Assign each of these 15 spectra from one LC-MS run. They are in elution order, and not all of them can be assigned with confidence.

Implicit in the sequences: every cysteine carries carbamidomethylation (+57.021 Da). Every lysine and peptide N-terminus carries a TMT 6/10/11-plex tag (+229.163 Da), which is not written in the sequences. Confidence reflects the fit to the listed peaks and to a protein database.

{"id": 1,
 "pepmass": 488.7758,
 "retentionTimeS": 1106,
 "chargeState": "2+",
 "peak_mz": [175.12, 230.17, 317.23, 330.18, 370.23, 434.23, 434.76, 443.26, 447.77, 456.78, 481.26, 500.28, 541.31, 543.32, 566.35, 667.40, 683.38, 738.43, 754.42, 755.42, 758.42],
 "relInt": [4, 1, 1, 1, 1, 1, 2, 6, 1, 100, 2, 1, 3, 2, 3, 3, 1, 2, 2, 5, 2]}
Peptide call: GM(+15.99)PVTAR (prob. 0.90)
Chemical formula: C38[13C]4H74N11[15N]O12S; Share of listed intensity explained: 81%
Peak assignments: y1 at 175.12; tag ion at 230.17; y3-NH3 at 330.18; b2-CH4SO at 370.23; b2 at 434.23; parent-CH4SO^2+ at 456.78; y5 at 543.32; b4-CH4SO at 566.35; b5-CH4SO at 667.40; b6-CH4SO at 738.43

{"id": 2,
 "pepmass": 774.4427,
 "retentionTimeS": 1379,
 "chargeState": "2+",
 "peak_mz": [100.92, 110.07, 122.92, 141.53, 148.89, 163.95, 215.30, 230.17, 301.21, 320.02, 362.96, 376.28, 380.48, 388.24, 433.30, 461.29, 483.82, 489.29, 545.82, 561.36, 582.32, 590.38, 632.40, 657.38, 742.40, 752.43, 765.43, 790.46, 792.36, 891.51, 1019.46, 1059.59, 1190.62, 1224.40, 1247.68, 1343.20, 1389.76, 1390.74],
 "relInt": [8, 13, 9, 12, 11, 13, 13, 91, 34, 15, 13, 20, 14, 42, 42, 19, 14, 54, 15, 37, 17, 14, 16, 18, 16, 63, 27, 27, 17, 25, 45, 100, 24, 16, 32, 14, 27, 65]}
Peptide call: ASTPATGTAQGK (prob. 0.99)
Chemical formula: C60[13C]8H116N16[15N]2O22; Share of listed intensity explained: 56%
Peak assignments: tag ion at 230.17; b1 at 301.21; y1 at 376.28; b2 at 388.24; y2 at 433.30; a3 at 461.29; b3 at 489.29; y3 at 561.36; y4 at 632.40; b5 at 657.38; parent-H2O^2+ at 765.43; y6 at 790.46; y7 at 891.51; y9 at 1059.59; y11 at 1247.68

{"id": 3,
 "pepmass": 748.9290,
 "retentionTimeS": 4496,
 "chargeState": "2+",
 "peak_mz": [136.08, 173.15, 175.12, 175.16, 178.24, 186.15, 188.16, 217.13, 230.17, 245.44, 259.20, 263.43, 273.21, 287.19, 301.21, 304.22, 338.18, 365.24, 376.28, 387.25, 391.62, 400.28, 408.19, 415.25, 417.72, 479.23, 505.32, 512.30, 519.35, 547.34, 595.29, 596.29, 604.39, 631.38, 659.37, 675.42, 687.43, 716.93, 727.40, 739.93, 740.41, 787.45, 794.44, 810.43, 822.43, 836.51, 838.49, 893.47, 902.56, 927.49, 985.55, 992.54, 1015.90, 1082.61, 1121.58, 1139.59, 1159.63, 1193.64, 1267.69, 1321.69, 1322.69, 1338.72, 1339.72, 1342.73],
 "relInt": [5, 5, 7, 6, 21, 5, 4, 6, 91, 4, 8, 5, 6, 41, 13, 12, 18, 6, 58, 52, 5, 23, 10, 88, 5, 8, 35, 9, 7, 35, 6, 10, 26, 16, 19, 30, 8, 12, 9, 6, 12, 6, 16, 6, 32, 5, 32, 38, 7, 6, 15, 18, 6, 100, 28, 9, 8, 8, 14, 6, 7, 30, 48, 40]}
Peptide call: GQPFYAVEK (prob. 0.99)
Chemical formula: C65[13C]8H111N13[15N]2O18; Share of listed intensity explained: 65%
Peak assignments: imm(Y) at 136.08; tag ion at 230.17; a1 at 259.20; b1 at 287.19; y1 at 376.28; a2 at 387.25; int PFY at 408.19; b2 at 415.25; int PFYA at 479.23; y2 at 505.32; b3 at 512.30; y3 at 604.39; a4 at 631.38; b4 at 659.37; y4 at 675.42; parent-H2O^2+ at 739.93; parent-NH3^2+ at 740.41; a5 at 794.44; b5 at 822.43; y5 at 838.49; b6 at 893.47; y6 at 985.55; b7 at 992.54; y7 at 1082.61; b8 at 1121.58; y8-NH3 at 1193.64

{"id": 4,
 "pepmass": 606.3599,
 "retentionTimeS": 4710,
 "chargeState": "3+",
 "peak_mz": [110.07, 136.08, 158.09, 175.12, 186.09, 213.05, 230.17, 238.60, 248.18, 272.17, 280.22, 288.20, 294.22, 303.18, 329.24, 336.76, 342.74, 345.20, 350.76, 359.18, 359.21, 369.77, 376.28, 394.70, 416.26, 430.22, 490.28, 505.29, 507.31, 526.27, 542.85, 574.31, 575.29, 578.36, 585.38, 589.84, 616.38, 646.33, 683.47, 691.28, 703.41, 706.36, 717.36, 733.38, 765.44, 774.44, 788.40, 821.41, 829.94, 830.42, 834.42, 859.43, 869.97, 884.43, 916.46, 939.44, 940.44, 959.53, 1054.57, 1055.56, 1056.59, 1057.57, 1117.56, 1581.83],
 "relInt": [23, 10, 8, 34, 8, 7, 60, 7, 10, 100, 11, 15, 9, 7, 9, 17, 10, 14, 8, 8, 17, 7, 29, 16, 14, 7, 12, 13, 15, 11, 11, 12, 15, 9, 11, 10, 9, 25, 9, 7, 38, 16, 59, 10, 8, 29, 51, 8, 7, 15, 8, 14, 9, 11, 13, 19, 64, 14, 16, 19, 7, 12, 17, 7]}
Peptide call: KIPWTAASSELR (prob. 0.90)
Chemical formula: C77[13C]8H139N19[15N]2O22; Share of listed intensity explained: 18%
Peak assignments: y1-NH3 at 158.09; y1 at 175.12; tag ion at 230.17; y2 at 288.20; b1^2+ at 294.22; b2^2+ at 350.76; b5^2+ at 542.85; b6^2+ at 578.36; y7 at 733.38; b10^2+ at 765.44; y8 at 834.42; y10 at 1117.56

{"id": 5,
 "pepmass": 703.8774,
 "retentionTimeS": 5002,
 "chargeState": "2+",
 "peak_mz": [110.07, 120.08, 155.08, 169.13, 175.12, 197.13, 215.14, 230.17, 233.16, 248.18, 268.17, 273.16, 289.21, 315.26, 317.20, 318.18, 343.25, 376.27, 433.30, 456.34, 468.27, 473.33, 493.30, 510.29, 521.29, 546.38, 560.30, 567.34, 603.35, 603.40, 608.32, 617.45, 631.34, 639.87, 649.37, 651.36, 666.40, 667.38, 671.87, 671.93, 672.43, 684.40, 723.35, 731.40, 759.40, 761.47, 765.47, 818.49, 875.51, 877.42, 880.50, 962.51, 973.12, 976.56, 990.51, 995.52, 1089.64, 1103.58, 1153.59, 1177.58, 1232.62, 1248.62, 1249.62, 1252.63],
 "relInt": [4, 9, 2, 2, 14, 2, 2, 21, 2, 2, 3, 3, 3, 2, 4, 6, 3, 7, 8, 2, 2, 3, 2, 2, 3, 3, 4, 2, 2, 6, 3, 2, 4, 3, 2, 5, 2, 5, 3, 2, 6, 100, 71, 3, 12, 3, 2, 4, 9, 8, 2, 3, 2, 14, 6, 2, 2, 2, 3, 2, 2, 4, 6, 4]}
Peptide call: SGFSDPGLLER (prob. 0.99)
Chemical formula: C59[13C]4H100N15[15N]O20; Share of listed intensity explained: 60%
Peak assignments: imm(F) at 120.08; int PG at 155.08; y1 at 175.12; tag ion at 230.17; int PGL at 268.17; a1 at 289.21; b1 at 317.20; a3 at 493.30; int PGLLE at 510.29; b3 at 521.29; b4 at 608.32; y6-NH3 at 667.38; y6 at 684.40; b5 at 723.35; b7 at 877.42; a8 at 962.51; b8 at 990.51

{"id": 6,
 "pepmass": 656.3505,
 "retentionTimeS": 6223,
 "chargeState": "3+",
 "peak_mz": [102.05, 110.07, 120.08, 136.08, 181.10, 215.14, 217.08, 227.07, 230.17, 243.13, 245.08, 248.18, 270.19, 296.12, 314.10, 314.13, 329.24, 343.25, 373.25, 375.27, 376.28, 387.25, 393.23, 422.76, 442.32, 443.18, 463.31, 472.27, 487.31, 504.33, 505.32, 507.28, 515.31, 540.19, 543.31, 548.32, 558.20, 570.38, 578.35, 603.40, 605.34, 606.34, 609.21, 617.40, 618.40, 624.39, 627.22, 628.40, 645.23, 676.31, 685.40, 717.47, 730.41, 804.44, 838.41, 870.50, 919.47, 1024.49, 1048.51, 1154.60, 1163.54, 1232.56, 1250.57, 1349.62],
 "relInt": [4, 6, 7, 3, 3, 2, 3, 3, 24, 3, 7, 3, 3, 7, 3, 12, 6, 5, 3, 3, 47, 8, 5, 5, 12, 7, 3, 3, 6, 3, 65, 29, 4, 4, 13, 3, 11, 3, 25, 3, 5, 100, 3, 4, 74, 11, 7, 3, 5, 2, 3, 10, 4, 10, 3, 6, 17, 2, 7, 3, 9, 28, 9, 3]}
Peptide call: YNVPTDEDSVLEK (prob. 0.99)
Chemical formula: C81[13C]8H141N17[15N]2O30; Share of listed intensity explained: 76%
Peak assignments: imm(E) at 102.05; imm(Y) at 136.08; int LE-CO at 215.14; int TD at 217.08; int DE-H2O at 227.07; tag ion at 230.17; int LE at 243.13; int DE at 245.08; int PTD-H2O at 296.12; int PTD at 314.13; y1 at 376.28; b1 at 393.23; int PTDE at 443.18; y2-H2O at 487.31; y2 at 505.32; b2 at 507.28; int PTDED at 558.20; a3 at 578.35; b3 at 606.34; y3 at 618.40; int PTDEDS at 645.23; y4 at 717.47; b5 at 804.44; b6 at 919.47; b7 at 1048.51; b8 at 1163.54; b9-H2O at 1232.56; b9 at 1250.57

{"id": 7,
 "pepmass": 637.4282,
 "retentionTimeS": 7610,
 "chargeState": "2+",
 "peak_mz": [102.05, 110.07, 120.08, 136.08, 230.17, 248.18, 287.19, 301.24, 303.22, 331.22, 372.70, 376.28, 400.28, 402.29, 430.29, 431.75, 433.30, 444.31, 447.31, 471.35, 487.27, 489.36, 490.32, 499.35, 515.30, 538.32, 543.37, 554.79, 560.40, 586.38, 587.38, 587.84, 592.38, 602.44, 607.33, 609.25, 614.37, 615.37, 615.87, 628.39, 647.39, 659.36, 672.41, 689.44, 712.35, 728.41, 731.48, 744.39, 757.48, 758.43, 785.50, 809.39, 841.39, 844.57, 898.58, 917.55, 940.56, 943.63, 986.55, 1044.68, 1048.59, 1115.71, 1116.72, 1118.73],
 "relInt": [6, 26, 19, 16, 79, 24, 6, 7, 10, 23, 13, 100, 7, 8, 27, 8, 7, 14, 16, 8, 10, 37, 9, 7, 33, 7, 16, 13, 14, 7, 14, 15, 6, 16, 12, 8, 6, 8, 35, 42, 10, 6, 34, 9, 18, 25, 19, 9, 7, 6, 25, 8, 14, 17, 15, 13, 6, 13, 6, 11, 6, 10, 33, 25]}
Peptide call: TLVEIIK (prob. 0.95)
Chemical formula: C54[13C]8H110N10[15N]2O15; Share of listed intensity explained: 37%
Peak assignments: imm(E) at 102.05; tag ion at 230.17; a1 at 303.22; b1 at 331.22; y1 at 376.28; y2-H2O at 471.35; y2 at 489.36; b3 at 543.37; y3 at 602.44; b4 at 672.41; y4 at 731.48; b5 at 785.50; b6 at 898.58; y6 at 943.63
Likely co-fragmented peptide: AVDIPHMDIEALK (3+), giving b2 at 400.28; b3 at 515.30; y3 at 560.40; b4 at 628.39; y4 at 689.44; y6 at 917.55; y7 at 1048.59

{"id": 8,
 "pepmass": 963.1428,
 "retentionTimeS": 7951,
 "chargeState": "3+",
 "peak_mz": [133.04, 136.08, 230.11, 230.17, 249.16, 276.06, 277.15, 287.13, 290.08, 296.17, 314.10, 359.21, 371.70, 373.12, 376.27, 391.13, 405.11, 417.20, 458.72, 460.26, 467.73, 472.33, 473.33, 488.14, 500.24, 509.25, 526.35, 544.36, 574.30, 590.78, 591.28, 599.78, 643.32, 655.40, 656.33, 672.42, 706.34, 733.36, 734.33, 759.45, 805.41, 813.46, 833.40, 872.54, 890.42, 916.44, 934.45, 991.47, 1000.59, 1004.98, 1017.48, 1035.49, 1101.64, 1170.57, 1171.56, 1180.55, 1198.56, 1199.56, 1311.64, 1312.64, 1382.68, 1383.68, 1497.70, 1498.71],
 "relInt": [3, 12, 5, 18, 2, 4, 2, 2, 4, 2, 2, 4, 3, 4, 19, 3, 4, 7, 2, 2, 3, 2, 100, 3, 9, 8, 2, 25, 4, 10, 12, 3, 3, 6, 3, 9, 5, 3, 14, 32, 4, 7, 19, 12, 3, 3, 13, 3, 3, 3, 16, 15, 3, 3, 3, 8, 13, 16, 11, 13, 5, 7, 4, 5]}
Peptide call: ETNCVTTYLADCETQLSQAPK (prob. 0.99)
Chemical formula: C116[13C]8H201N29[15N]2O43S2; Share of listed intensity explained: 84%
Peak assignments: imm(C(cam)) at 133.04; imm(Y) at 136.08; int TQ at 230.11; tag ion at 230.17; int YL-CO at 249.16; int DC at 276.06; int YL at 277.15; int SQA at 287.13; int CE at 290.08; b1 at 359.21; int CET-H2O at 373.12; y1 at 376.27; int CET at 391.13; int DCE at 405.11; b2 at 460.26; y2 at 473.33; y3-H2O at 526.35; y3 at 544.36; b3 at 574.30; y4-NH3 at 655.40; y4 at 672.42; a4 at 706.34; b4 at 734.33; y5 at 759.45; a5 at 805.41; b5 at 833.40; y6 at 872.54; b6-H2O at 916.44; b6 at 934.45; y7 at 1000.59; b7-H2O at 1017.48; b7 at 1035.49; y8 at 1101.64; a8 at 1170.57; a8 iso1 at 1171.56; b8-H2O at 1180.55; b8 at 1198.56; b8 iso1 at 1199.56; b9 at 1311.64; b9 iso1 at 1312.64; b10 at 1382.68; b10 iso1 at 1383.68; b11 at 1497.70; b11 iso1 at 1498.71

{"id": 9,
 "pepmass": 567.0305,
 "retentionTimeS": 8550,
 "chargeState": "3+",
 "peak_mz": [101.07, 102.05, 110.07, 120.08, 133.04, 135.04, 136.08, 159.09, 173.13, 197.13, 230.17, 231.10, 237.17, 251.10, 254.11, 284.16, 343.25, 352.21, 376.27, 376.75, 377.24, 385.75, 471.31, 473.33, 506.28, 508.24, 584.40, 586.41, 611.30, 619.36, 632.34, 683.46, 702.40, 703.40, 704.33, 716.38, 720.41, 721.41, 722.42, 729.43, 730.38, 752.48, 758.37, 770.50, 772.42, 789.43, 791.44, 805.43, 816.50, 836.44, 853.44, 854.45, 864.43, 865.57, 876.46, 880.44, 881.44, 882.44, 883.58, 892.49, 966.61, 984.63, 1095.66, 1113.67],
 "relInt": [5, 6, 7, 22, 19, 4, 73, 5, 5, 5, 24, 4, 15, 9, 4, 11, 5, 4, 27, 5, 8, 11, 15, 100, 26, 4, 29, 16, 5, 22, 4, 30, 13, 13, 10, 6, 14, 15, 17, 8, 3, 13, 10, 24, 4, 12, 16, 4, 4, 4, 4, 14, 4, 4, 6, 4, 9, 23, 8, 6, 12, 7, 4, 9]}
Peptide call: IQIVSLTELPK (prob. 0.99)
Chemical formula: C73[13C]8H141N15[15N]2O21; Share of listed intensity explained: 43%
Peak assignments: imm(Q) at 101.07; imm(E) at 102.05; tag ion at 230.17; y2^2+ at 237.17; b1 at 343.25; y1 at 376.27; b2 at 471.31; y2 at 473.33; b3 at 584.40; y3 at 586.41; b4 at 683.46; b5-H2O at 752.48; b5 at 770.50; y5 at 816.50; b6-H2O at 865.57; b6 at 883.58; b7-H2O at 966.61; b7 at 984.63; b8-H2O at 1095.66; b8 at 1113.67

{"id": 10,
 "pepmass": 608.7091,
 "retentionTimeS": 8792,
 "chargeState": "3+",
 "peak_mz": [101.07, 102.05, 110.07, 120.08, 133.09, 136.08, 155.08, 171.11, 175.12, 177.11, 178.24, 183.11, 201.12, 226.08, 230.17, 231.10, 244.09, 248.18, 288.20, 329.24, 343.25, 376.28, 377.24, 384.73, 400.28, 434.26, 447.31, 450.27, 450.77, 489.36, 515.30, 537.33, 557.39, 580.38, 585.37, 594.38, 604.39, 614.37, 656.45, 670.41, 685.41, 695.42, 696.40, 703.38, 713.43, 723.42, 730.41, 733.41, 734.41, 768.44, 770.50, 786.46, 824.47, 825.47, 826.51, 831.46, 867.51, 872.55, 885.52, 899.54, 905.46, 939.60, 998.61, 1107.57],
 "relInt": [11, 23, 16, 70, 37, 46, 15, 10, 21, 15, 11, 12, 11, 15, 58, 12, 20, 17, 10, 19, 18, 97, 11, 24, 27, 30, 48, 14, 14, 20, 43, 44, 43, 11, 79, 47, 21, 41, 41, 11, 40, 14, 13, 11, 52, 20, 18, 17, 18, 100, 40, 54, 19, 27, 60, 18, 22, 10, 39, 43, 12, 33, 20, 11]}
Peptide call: AVDVATVLIQPTVLR (prob. 0.98)
Chemical formula: C80[13C]4H147N20[15N]O23; Share of listed intensity explained: 40%
Peak assignments: imm(Q) at 101.07; y1 at 175.12; tag ion at 230.17; y2 at 288.20; b2 at 400.28; b3 at 515.30; y5 at 585.37; b4 at 614.37; b5 at 685.41; y6-H2O at 695.42; y6-NH3 at 696.40; y6 at 713.43; b6-H2O at 768.44; b6 at 786.46; y7 at 826.51; b7-H2O at 867.51; b7 at 885.52; y8 at 939.60; b8 at 998.61

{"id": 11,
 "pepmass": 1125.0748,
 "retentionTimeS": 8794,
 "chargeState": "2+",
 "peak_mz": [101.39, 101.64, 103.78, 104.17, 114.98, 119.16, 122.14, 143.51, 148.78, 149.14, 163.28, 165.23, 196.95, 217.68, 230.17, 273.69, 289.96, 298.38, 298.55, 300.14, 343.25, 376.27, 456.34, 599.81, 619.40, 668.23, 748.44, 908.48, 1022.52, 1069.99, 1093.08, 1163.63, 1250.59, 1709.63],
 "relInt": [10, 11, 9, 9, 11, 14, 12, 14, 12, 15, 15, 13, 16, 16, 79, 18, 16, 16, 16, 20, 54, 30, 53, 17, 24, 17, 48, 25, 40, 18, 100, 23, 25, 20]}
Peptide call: LLYECNPMAYIM(+15.99)EK (prob. 0.80); alternatively LLYECNPM(+15.99)AYIMEK (prob. 0.20)
Localization is not certain.
Peak assignments (best match): tag ion at 230.17; int PMA at 300.14; b1 at 343.25; y1 at 376.27; b2 at 456.34; b3 at 619.40; b4 at 748.44; b5 at 908.48; b6 at 1022.52; parent-CH4SO^2+ at 1093.08; y8-CH4SO at 1163.63; b8 at 1250.59

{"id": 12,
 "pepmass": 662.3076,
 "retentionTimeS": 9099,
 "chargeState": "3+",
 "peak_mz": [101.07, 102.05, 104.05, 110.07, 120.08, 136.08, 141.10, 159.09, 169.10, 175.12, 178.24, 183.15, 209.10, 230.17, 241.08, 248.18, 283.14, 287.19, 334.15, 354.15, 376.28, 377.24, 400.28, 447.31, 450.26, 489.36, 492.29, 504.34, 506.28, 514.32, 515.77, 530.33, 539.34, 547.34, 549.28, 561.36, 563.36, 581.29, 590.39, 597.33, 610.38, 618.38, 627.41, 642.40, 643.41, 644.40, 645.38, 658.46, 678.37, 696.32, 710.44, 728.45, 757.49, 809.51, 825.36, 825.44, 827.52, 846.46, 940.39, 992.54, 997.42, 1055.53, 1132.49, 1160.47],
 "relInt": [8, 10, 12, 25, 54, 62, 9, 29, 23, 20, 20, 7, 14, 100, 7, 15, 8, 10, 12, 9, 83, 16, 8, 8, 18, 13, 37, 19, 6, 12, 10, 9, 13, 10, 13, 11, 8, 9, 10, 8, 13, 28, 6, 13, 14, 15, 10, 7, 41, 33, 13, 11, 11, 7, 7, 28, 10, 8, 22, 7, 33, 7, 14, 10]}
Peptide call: GYMDEDGYFWFVAR (prob. 0.99)
Chemical formula: C91[13C]4H126N19[15N]O25S; Share of listed intensity explained: 48%
Peak assignments: imm(E) at 102.05; imm(M) at 104.05; imm(F) at 120.08; imm(Y) at 136.08; imm(W) at 159.09; y1 at 175.12; tag ion at 230.17; b1 at 287.19; b2 at 450.26; y4 at 492.29; b3 at 581.29; y5 at 678.37; b4 at 696.32; b5 at 825.36; y6 at 825.44; b6 at 940.39; b7 at 997.42; a8 at 1132.49; b8 at 1160.47

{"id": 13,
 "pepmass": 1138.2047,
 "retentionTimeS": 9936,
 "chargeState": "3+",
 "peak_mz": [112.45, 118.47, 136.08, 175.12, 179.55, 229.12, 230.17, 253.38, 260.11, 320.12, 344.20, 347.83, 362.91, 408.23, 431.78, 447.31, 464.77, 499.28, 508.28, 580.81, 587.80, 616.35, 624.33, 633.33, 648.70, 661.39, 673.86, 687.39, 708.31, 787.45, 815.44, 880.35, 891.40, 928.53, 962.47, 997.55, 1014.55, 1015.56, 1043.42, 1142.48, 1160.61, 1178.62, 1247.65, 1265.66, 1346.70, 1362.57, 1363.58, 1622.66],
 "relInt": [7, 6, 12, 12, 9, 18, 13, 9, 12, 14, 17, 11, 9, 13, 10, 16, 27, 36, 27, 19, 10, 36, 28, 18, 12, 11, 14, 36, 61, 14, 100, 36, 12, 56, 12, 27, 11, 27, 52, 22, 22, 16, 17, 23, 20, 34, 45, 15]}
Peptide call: ALSDAQISYSVVEQACVGYVYGDSTCGQR (prob. 0.90)
Chemical formula: C142[13C]4H227N38[15N]O51S2; Share of listed intensity explained: 66%
Peak assignments: imm(Y) at 136.08; y1 at 175.12; int VE at 229.12; tag ion at 230.17; int CV at 260.11; b4 at 616.35; b5 at 687.39; y6 at 708.31; a6 at 787.45; b6 at 815.44; y8 at 880.35; b7 at 928.53; b8-H2O at 997.55; b8 at 1015.56; y9 at 1043.42; y10 at 1142.48; b9-H2O at 1160.61; b9 at 1178.62; b10-H2O at 1247.65; b10 at 1265.66; b11-H2O at 1346.70; y12 at 1362.57; y12 iso1 at 1363.58

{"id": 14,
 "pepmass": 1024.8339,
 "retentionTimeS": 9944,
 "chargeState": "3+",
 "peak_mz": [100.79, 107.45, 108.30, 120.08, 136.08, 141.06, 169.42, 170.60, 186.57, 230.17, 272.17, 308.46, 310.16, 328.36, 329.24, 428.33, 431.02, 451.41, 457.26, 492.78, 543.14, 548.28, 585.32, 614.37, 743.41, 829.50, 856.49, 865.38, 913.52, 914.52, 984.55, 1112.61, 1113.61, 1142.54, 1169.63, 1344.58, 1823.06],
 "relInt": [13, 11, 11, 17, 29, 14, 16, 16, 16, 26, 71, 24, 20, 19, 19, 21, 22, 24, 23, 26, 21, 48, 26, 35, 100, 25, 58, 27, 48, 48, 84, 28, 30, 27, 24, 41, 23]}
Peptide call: VAVDELGAQGCTVTVSDLYAMDFEPR (prob. 0.90)
Chemical formula: C130[13C]4H211N32[15N]O45S2; Share of listed intensity explained: 61%
Peak assignments: imm(F) at 120.08; imm(Y) at 136.08; tag ion at 230.17; y2 at 272.17; b1 at 329.24; y4 at 548.28; b4 at 614.37; b5 at 743.41; b6 at 856.49; y7 at 865.38; b7 at 913.52; b7 iso1 at 914.52; b8 at 984.55; b9 at 1112.61; b9 iso1 at 1113.61; b10 at 1169.63

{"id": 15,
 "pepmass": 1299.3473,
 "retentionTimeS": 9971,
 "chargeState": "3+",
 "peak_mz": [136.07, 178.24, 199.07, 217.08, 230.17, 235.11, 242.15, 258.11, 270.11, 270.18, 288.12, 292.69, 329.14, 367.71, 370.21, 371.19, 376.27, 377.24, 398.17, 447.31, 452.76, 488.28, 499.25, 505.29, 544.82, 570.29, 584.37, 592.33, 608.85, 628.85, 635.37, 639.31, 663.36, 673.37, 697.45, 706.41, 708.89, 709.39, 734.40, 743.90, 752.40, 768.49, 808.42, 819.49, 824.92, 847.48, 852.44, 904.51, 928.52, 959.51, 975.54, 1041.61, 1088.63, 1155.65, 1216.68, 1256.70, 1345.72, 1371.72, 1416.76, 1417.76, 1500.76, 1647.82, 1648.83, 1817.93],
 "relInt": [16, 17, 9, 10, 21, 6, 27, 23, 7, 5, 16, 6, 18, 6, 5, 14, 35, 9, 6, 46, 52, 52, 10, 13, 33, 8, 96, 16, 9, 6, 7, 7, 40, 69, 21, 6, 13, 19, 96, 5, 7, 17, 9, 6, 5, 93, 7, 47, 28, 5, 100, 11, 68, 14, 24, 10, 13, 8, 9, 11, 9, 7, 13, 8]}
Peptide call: FQSAAIGALQEASEAYLVGLFEDTNLCAIHAK (prob. 0.99)
Chemical formula: C169[13C]8H277N41[15N]2O53S; Share of listed intensity explained: 76%
Peak assignments: imm(Y) at 136.07; int SE-H2O at 199.07; int SE at 217.08; tag ion at 230.17; int AY at 235.11; int LQ at 242.15; int QE at 258.11; int EAS-H2O at 270.11; int LVG at 270.18; int EAS at 288.12; y3^2+ at 292.69; int QEA at 329.14; int GALQ at 370.21; int LQE at 371.19; y1 at 376.27; b1 at 377.24; y2 at 447.31; b2 at 505.29; y3 at 584.37; b3 at 592.33; y9^2+ at 628.85; a4 at 635.37; b4 at 663.36; y4 at 697.45; a5 at 706.41; b5 at 734.40; y5 at 768.49; a6 at 819.49; b6 at 847.48; b7 at 904.51; y6 at 928.52; b8 at 975.54; y7 at 1041.61; b9 at 1088.63; y8 at 1155.65; b10 at 1216.68; y9 at 1256.70; b11 at 1345.72; y10 at 1371.72; b12 at 1416.76; b12 iso1 at 1417.76; y11 at 1500.76; y12 at 1647.82; y12 iso1 at 1648.83; y14 at 1817.93

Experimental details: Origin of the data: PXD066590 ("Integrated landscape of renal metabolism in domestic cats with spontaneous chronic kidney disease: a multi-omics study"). Sample organism: Felis catus. Proteins were subjected to digestion with trypsin. The instrument used was Orbitrap Fusion Lumos.